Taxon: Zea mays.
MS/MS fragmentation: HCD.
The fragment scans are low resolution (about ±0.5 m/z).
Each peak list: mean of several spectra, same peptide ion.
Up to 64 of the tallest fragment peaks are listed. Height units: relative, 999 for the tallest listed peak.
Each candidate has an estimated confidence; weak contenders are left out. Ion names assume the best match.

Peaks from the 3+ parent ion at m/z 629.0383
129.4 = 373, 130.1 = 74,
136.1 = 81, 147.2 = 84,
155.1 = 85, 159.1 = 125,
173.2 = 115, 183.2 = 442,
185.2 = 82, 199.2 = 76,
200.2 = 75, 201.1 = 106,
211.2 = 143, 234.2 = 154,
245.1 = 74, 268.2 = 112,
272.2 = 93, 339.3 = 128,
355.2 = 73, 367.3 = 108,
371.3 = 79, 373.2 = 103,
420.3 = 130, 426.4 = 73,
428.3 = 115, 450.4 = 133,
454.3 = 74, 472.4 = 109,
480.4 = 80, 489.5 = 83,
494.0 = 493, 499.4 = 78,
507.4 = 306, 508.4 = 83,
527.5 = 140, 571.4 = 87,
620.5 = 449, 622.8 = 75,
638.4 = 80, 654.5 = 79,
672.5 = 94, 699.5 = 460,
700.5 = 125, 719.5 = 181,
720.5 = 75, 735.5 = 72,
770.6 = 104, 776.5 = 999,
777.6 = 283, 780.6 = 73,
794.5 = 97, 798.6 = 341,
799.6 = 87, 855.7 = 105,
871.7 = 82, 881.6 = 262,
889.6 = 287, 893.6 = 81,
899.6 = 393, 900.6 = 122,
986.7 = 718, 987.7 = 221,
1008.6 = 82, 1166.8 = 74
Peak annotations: {"147.2": "y(1) +K", "234.2": "y(2) +S", "420.3": "y(4) +SV", "507.4": "y(5) +S", "620.5": "y(6) +L", "719.5": "y(7) +V", "776.5": "y(8) +G", "889.6": "y(9) +L", "986.7": "y(10) +P", "494.0": "y(10)^2+", "428.3": "b(4)", "527.5": "b(5) +V", "699.5": "b(7) +GD", "798.6": "b(8) +V", "899.6": "b(9) +T", "450.4": "b(9)^2+", "1166.8": "b(12) +PLG", "780.6": "b(8)-H2O", "881.6": "b(9)-H2O", "871.7": "y(9)-H2O or a(9)", "508.4": "y(5) isotope", "700.5": "b(7) isotope", "777.6": "y(8) isotope", "799.6": "b(8) isotope", "900.6": "b(9) isotope", "987.7": "y(10) isotope"}
Peptide call: KVTVVGDVTPLGVLSSVSK, almost certain, 99%
Modified residues: none; Monoisotopic mass: 1884.0932 Da; Share of listed intensity explained: 62%; Bonds covered: 13 of 18; Residues the ladder does not order: K1-V4, G6-D7, S16-V17